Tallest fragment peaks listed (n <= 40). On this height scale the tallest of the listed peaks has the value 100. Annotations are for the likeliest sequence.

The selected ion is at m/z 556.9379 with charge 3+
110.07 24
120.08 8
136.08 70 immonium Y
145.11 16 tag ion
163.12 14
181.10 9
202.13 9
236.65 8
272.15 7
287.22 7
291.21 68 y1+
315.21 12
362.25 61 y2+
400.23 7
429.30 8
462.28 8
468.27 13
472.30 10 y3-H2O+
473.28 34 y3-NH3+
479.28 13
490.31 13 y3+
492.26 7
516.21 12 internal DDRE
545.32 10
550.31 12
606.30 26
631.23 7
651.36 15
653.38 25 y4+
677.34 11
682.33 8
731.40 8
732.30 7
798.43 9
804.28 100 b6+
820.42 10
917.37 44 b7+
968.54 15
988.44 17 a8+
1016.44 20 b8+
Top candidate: (+42.01)-MDDREDLVYQAK(+144.10)
Match confidence: 0.99
Not ruled out: none found
Modified residues: acetylation on the N-terminus and an iTRAQ 4-plex tag on K12
Elemental formula: C68[13C]3H113N18[15N]O25S
Protein match: 14-3-3 protein epsilon (Ywhae, P62259)
Location: 1-12
Protein's organism: Mus musculus
Precursor neutral mass: 1667.792 Da
Residues the ladder does not order: M1-D6

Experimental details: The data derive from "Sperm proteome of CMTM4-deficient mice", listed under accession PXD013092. Species: Mus musculus. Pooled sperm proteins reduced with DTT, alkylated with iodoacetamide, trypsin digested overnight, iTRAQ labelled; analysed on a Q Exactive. Sample conditions: material: sperm; itraq mix: Cmtm4 knockout and wild type. Proteins were cut into peptides with trypsin. MS/MS acquired on Q Exactive.